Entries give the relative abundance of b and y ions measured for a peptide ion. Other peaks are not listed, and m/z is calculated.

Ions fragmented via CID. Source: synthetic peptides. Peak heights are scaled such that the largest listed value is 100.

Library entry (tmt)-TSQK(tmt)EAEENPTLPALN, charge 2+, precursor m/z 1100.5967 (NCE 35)
BEGIN PEAKS
414.235(10%) <y4>
527.319(2%) <y5>
681.369(2%) <b8++>
725.419(3%) <y7>
738.391(10%) <b9++>
786.917(3%) <b10++>
837.441(22%) <b11++>
839.462(1%) <y8>
893.983(100%) <b12++>
942.509(1%) <b13++>
978.028(20%) <b14++>
1032.609(2%) <b5>
1034.570(32%) <b15++>
1232.689(3%) <b7>
1361.731(6%) <b8>
1475.774(15%) <b9>
1673.875(4%) <b11>
1786.959(33%) <b12>
END PEAKS

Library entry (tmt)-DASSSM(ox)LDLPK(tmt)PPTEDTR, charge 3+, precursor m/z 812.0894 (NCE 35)
BEGIN PEAKS
276.167(24%) <y2>
345.197(4%) <b1>
590.298(2%) <b4>
635.354(17%) <y9++>
677.330(2%) <b5>
691.896(100%) <y10++>
815.389(7%) <y7>
1022.537(2%) <b15++>
1045.536(2%) <y17++>
1052.477(35%) <b8>
1080.051(67%) <b16++>
1165.561(7%) <b9>
1269.700(7%) <y9>
END PEAKS

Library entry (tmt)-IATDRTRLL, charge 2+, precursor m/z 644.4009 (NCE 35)
BEGIN PEAKS
329.722(1%) <y5++>
343.254(10%) <b1>
393.737(1%) <b5++>
401.287(5%) <y3>
414.291(7%) <b2>
444.261(2%) <b6++>
473.277(2%) <y8++>
502.335(9%) <y4>
515.339(7%) <b3>
522.312(32%) <b7++>
578.854(37%) <b8++>
630.366(100%) <b4>
658.436(73%) <y5>
773.463(1%) <y6>
786.467(7%) <b5>
874.510(1%) <y7>
887.515(3%) <b6>
945.548(4%) <y8>
END PEAKS

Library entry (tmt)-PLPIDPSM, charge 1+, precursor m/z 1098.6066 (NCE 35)
BEGIN PEAKS
440.307(10%) <b2>
650.444(5%) <b4>
659.307(2%) <y6>
765.471(100%) <b5>
949.556(4%) <b7>
END PEAKS

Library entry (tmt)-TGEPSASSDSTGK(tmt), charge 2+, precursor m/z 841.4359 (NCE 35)
BEGIN PEAKS
331.218(7%) <b1>
376.276(6%) <y1>
388.239(9%) <b2>
433.297(10%) <y2>
517.282(62%) <b3>
534.345(7%) <y3>
534.772(1%) <y9++>
583.299(5%) <y10++>
614.335(3%) <b4>
621.377(78%) <y4>
701.367(9%) <b5>
736.404(8%) <y5>
772.404(12%) <b6>
823.436(29%) <y6>
859.436(5%) <b7>
910.468(17%) <y7>
946.468(2%) <b8>
981.505(10%) <y8>
1061.495(67%) <b9>
1068.537(5%) <y9>
1148.527(7%) <b10>
1165.590(100%) <y10>
1249.575(3%) <b11>
1294.632(2%) <y11>
1306.596(3%) <b12>
1351.654(11%) <y12>
END PEAKS

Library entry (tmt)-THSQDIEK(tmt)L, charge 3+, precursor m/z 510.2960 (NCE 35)
BEGIN PEAKS
234.642(2%) <b2++>
278.158(5%) <b3++>
331.218(4%) <b1>
342.187(15%) <b4++>
399.701(100%) <b5++>
456.243(45%) <b6++>
468.277(25%) <b2>
487.790(18%) <y6++>
489.360(47%) <y2>
520.764(22%) <b7++>
531.306(2%) <y7++>
555.309(7%) <b3>
599.835(5%) <y8++>
618.402(62%) <y3>
683.367(4%) <b4>
731.486(16%) <y4>
798.394(5%) <b5>
846.513(16%) <y5>
END PEAKS

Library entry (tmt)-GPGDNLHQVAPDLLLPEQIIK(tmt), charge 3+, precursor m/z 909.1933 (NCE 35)
BEGIN PEAKS
287.192(1%) <b1>
376.276(15%) <y1>
441.266(2%) <b3>
460.743(7%) <b7++>
478.803(4%) <y6++>
489.360(11%) <y2>
524.772(23%) <b8++>
535.345(2%) <y7++>
556.293(8%) <b4>
574.307(19%) <b9++>
591.887(2%) <y8++>
602.444(6%) <y3>
609.825(28%) <b10++>
648.429(2%) <y9++>
658.351(4%) <b11++>
670.336(5%) <b5>
705.942(5%) <y10++>
715.865(24%) <b12++>
730.502(8%) <y4>
754.469(6%) <y11++>
772.407(32%) <b13++>
783.420(10%) <b6>
789.987(5%) <y12++>
828.949(77%) <b14++>
839.521(3%) <y13++>
859.545(13%) <y5>
885.491(97%) <b15++>
920.479(8%) <b7>
934.017(4%) <b16++>
956.598(100%) <y6>
972.080(3%) <y15++>
998.539(8%) <b17++>
1028.622(5%) <y16++>
1048.537(7%) <b8>
1062.568(10%) <b18++>
1069.682(18%) <y7>
1085.643(5%) <y17++>
1119.110(8%) <b19++>
1143.157(4%) <y18++>
1147.606(9%) <b9>
1171.668(2%) <y19++>
1175.652(13%) <b20++>
1182.766(9%) <y8>
1218.643(15%) <b10>
1220.194(5%) <y20++>
1295.850(5%) <y9>
1507.930(13%) <y11>
1578.967(3%) <y12>
1656.891(1%) <b14>
1769.975(2%) <b15>
END PEAKS

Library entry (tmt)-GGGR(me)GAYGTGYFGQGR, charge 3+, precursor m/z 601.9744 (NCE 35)
BEGIN PEAKS
175.119(6%) <y1>
209.114(1%) <y4++>
232.140(4%) <y2>
282.648(4%) <y5++>
286.179(16%) <b4++>
287.192(7%) <b1>
314.690(6%) <b5++>
344.213(11%) <b2>
350.209(6%) <b6++>
360.199(5%) <y3>
364.180(2%) <y6++>
392.690(1%) <y7++>
401.235(19%) <b3>
417.220(48%) <y4>
431.740(9%) <b7++>
443.214(1%) <y8++>
460.251(11%) <b8++>
471.725(2%) <y9++>
510.775(15%) <b9++>
539.286(41%) <b10++>
553.257(11%) <y10++>
564.289(68%) <y5>
571.351(25%) <b4>
588.775(47%) <y11++>
617.286(2%) <y12++>
620.817(45%) <b11++>
628.373(38%) <b5>
694.351(39%) <b12++>
699.410(3%) <b6>
702.344(4%) <y13++>
722.862(55%) <b13++>
727.352(25%) <y6>
730.855(4%) <y14++>
759.366(4%) <y15++>
784.374(48%) <y7>
786.891(98%) <b14++>
815.402(100%) <b15++>
862.473(2%) <b7>
885.421(20%) <y8>
919.495(2%) <b8>
942.443(28%) <y9>
1020.542(1%) <b9>
1077.564(5%) <b10>
1105.506(8%) <y10>
1176.543(3%) <y11>
1233.565(12%) <y12>
1240.627(4%) <b11>
1387.696(1%) <b12>
1403.682(2%) <y13>
1444.717(1%) <b13>
1460.703(1%) <y14>
END PEAKS

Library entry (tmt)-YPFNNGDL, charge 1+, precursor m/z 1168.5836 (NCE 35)
BEGIN PEAKS
393.234(16%) <b1>
490.286(1%) <b2>
532.236(3%) <y5>
637.355(8%) <b3>
679.305(1%) <y6>
751.398(13%) <b4>
776.357(81%) <y7>
865.441(16%) <b5>
922.462(8%) <b6>
1037.489(100%) <b7>
END PEAKS

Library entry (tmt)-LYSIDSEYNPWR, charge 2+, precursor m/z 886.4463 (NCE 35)
BEGIN PEAKS
343.254(15%) <b1>
458.251(8%) <y3>
506.318(16%) <b2>
572.294(4%) <y4>
593.350(15%) <b3>
706.434(10%) <b4>
735.357(37%) <y5>
821.461(98%) <b5>
864.400(18%) <y6>
908.493(4%) <b6>
951.432(100%) <y7>
1037.535(25%) <b7>
1066.459(18%) <y8>
1179.543(9%) <y9>
1200.599(9%) <b8>
1266.575(23%) <y10>
1314.641(30%) <b9>
1411.694(2%) <b10>
1429.638(36%) <y11>
1597.774(6%) <b11>
END PEAKS

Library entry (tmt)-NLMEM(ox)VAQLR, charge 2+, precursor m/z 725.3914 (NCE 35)
BEGIN PEAKS
288.203(11%) <y2>
344.213(95%) <b1>
416.262(17%) <y3>
431.726(8%) <y7++>
457.297(94%) <b2>
487.299(30%) <y4>
553.788(11%) <y9++>
586.367(38%) <y5>
588.338(100%) <b3>
733.403(35%) <y6>
862.445(62%) <y7>
864.416(52%) <b5>
963.484(48%) <b6>
993.486(73%) <y8>
1034.521(44%) <b7>
1106.570(78%) <y9>
1162.580(41%) <b8>
1275.664(36%) <b9>
END PEAKS